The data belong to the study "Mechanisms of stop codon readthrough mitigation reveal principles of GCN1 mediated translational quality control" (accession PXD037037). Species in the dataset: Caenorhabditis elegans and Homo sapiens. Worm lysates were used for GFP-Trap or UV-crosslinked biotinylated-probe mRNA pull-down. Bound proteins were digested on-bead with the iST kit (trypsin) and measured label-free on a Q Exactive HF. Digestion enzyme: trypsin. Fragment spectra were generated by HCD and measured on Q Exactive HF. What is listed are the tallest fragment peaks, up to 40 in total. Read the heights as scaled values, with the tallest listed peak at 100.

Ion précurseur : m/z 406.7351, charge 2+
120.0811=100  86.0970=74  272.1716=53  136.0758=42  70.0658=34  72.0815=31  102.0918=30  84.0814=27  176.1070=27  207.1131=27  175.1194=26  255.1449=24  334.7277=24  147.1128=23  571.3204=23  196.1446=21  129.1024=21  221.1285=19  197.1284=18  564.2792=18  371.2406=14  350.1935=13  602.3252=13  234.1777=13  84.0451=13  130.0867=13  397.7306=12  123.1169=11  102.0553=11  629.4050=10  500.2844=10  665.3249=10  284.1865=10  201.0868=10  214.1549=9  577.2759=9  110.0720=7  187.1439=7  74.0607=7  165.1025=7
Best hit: QLAEVPR, almost certain
Modifications: none | Formula: C35H61N11O11 | Precursor error: +0.5 ppm | Share of listed intensity explained: 39% | Bonds covered: 5 of 6 | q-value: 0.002 | Protein: ABC transporter domain-containing protein (pmp-4, O45730) | Order not fixed by the main ion series: Q1-L2
Explained peaks:
- immonium P, 70.0658
- immonium V, 72.0815
- immonium E-H2O, 84.0451
- immonium L/I, 86.0970
- immonium E, 102.0553
- y1, 175.1194
- a2, 214.1549
- y2-NH3, 255.1449
- y2, 272.1716
- y3, 371.2406
- precursor-H2O^2, 397.7306
- y4, 500.2844
- y5, 571.3204